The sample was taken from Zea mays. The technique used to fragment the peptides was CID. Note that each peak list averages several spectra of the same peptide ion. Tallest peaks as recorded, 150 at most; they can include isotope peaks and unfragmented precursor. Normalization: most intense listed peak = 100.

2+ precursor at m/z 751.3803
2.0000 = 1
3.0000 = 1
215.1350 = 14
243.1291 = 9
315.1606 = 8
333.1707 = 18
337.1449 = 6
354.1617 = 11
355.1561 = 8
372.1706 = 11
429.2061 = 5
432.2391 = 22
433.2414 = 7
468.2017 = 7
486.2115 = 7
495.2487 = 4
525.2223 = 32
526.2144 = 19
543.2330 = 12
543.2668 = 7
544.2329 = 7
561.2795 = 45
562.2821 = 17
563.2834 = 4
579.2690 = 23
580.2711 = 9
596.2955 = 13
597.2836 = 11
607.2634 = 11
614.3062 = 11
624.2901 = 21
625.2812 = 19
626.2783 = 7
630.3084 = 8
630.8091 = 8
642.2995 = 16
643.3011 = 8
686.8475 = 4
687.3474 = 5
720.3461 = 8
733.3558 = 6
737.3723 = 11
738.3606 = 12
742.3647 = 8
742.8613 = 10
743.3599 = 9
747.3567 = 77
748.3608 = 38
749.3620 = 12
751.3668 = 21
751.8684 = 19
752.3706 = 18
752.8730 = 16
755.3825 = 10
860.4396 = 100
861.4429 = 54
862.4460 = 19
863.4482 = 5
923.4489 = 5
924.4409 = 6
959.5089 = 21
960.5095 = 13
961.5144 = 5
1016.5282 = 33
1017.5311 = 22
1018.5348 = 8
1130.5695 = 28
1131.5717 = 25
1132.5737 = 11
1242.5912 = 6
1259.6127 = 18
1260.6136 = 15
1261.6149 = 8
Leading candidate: ELENGVLWEVEGK, 99%
Modifications: none
Elemental formula: C67H104N16O23
Calculated monoisotopic mass: 1500.7460 Da
Protein's organism: Zea mays
Order not shown by the fragments: E11-K13
Peak annotations: a2 215.1350, b2 243.1291, y3-H2O 315.1606, y3 333.1707, b3-H2O 354.1617, b3 372.1706, internal LWE 429.2061, y4 432.2391, y4 M+1 433.2414, b4-H2O 468.2017, b4 486.2115, b5-H2O 525.2223, b5 543.2330, y5-H2O 543.2668, internal WEVE 544.2329, y5 561.2795, y5 M+1 562.2821, y5 M+2 563.2834, a6 614.3062, b6-H2O 624.2901, y11(2+) 630.3084, y11(2+) M+1 630.8091, b6 642.2995, b6 M+1 643.3011, y12(2+) 686.8475, y12(2+) M+1 687.3474, b7-H2O 737.3723, b7-NH3 738.3606, prec-H2O(2+) 742.3647, prec-NH3(2+) 742.8613, prec-NH3(2+) M+1 743.3599, y6 747.3567, y6 M+1 748.3608, y6 M+2 749.3620, prec(2+) 751.3668, prec(2+) M+1 751.8684, prec(2+) M+2 752.3706, prec(2+) M+3 752.8730, b7 755.3825, y7 860.4396, y7 M+1 861.4429, y7 M+2 862.4460, y7 M+3 863.4482, b8-H2O 923.4489, b8-NH3 924.4409, y8 959.5089, y8 M+1 960.5095, y8 M+2 961.5144, y9 1016.5282, y9 M+1 1017.5311, y9 M+2 1018.5348, y10 1130.5695, y10 M+1 1131.5717, y10 M+2 1132.5737, y11-NH3 1242.5912, y11 1259.6127, y11 M+1 1260.6136, y11 M+2 1261.6149